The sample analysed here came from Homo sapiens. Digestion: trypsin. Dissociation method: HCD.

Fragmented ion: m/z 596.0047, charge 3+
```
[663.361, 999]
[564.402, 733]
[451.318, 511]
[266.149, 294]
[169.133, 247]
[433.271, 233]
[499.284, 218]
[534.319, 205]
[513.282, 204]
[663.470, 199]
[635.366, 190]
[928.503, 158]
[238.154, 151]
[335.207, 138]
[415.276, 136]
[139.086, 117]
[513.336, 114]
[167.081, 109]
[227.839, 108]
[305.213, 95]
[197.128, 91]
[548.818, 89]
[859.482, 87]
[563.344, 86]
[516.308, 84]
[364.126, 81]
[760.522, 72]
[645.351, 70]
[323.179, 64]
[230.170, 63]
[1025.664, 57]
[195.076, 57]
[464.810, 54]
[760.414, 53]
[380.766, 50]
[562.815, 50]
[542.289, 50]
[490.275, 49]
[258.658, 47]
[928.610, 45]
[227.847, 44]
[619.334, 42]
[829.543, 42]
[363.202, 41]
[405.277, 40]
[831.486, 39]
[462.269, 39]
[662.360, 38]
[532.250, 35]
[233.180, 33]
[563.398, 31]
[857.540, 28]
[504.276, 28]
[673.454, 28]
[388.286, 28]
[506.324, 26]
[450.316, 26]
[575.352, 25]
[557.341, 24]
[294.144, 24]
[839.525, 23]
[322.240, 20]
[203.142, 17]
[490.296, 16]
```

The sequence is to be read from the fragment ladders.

The precursor's neutral mass is 1784.992 Da, given m/z 596.0047 and charge 3+.

From a start of water plus a proton (19.018), the y ions read from the C-terminal end:
y1 451.318: +432.300 = K(+304.21)
y2 564.402: +113.084 = L/I
y3 663.470: +99.068 = V
y4 760.522: +97.052 = P
Intact peptide (MH+) less the final y ion: 1025.48 = an unresolved gap

The b series goes from the N-terminus, and its starting value is a proton (1.007):
b1 433.271: +432.264 = Q with the terminal +304.21
b2 534.319: +101.048 = T
b3 663.361: +129.042 = E
b4 760.414: +97.053 = P
b5 859.482: +99.068 = V

b 859.482 plus y 760.522 differs from the neutral mass plus two protons by 167.00 = S(+79.97)

The peptide in the match is [TMTpro]-QTEPVS[Phospho]PVLK[TMTpro], at 1784.993 Da by calculation. The mass differences alone cannot distinguish L from I.

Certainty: 0.99
Explained peaks: 169.133 internal PV-CO | 197.128 internal PV | 305.213 whole tag | 364.126 internal PVS[Phospho] | 380.766 y4^2 | 405.277 a1 | 415.276 y5-H3PO4^2 | 433.271 b1 | 451.318 y1 | 464.810 y6-H3PO4^2 | 506.324 a2 | 513.336 y7-H3PO4^2 | 516.308 b2-H2O | 534.319 b2 | 563.344 precursor-H3PO4^3 | 564.402 y2 | 635.366 a3 | 645.351 b3-H2O | 663.361 b3 | 663.470 y3 | 760.414 b4 | 760.522 y4 | 829.543 y5-H3PO4 | 831.486 a5 | 859.482 b5 | 928.503 b6-H3PO4 | 928.610 y6-H3PO4 | 1025.664 y7-H3PO4